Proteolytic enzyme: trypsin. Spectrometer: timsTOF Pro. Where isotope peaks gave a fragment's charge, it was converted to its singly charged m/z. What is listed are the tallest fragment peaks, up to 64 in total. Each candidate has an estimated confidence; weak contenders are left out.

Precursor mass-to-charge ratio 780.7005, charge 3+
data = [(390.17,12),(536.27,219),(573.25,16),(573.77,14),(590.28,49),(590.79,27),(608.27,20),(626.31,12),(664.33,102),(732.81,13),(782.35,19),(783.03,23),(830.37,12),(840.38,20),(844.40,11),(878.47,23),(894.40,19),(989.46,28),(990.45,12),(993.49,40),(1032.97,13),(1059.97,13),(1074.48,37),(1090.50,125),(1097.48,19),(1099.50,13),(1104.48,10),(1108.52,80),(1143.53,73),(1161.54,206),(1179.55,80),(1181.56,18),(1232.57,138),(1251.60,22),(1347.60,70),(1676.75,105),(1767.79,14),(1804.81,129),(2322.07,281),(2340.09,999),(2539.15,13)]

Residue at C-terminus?
It is lysine (K).

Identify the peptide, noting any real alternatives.
  KLGEM(+15.99)WNNTAADDK(+86.04)QPYEK: 90%

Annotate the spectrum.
{"2340.09": "parent", "536.27": "y4", "1161.54": "b10", "1232.57": "b11", "1804.81": "b15", "1090.50": "b9", "1676.75": "b14", "664.33": "y5", "1108.52": "y8", "1179.55": "y9", "1143.53": "b10-H2O", "1347.60": "b12", "590.28": "y9++", "993.49": "y7", "989.46": "b8", "878.47": "y6", "608.27": "b11-NH3++", "894.40": "b15-NH3++", "1097.48": "b18++", "573.25": "int(DDK(+86.04)Q)", "1032.97": "b17++", "390.17": "int(PYE)", "830.37": "b14-NH3++"}

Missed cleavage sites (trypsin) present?
1, namely after K1.

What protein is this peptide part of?
High mobility group protein B1 (Hmgb1, P63158), residues 128 to 146.

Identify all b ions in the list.
b8, b9, b10, b11, b12, b14, b15, b17 and b18.

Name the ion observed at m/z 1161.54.
m/z 1161.54 = b10; the first 10 residues (KLGEMWNNTA), charge 1+.